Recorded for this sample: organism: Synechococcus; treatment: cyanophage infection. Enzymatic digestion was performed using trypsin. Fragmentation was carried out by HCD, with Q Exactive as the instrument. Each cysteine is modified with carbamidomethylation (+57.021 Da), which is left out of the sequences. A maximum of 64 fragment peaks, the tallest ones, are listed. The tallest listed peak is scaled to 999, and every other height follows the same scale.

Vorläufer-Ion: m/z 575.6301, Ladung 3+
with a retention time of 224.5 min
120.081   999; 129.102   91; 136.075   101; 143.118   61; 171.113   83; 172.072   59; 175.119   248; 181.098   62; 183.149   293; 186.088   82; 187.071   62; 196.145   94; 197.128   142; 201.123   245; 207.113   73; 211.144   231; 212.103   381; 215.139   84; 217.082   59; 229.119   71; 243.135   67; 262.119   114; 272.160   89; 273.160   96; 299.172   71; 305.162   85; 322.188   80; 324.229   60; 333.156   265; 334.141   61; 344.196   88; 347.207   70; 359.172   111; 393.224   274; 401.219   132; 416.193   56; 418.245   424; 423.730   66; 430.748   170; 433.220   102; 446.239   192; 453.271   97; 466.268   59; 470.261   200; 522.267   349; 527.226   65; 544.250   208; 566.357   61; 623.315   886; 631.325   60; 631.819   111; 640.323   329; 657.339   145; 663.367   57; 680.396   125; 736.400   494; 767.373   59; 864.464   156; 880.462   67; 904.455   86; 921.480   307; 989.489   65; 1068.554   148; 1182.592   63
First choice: AGFGLPNFGQLTEAFR [0.99]
Monoisotopic mass: 1723.8682 Da | Precursor error: +0.2 ppm | Share of listed intensity explained: 75% | Bond coverage: 12 of 15 | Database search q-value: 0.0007 | Neutral mass: 1723.868 Da | Order not fixed by the main ion series: A1-G4
Ion assignments:
120.081 immonium F
623.315 y(5)
736.400 y(6)
418.245 a(5)
212.103 internal PN
522.267 y(4)
640.323 y(11)(2+)
921.480 y(8)
183.149 internal LP-28
393.224 y(3)
333.156 b(4)
175.119 y(1)
211.144 internal LP
544.250 internal PNFGQ
446.239 b(5)
864.464 y(7)
1068.554 y(9)
657.339 b(7)
197.128 internal LT-18
262.119 internal NF
359.172 internal PNF
631.819 y(11)-17(2+)
904.455 y(8)-17
305.162 y(2)-17
215.139 internal LT
171.113 internal GL
186.088 internal GQ
322.188 y(2)
299.172 internal GQL
423.730 y(7)-18(2+)
989.489 b(10)
1182.592 y(10)
143.118 internal GL-28
631.325 y(11)-18(2+)
416.193 internal PNFG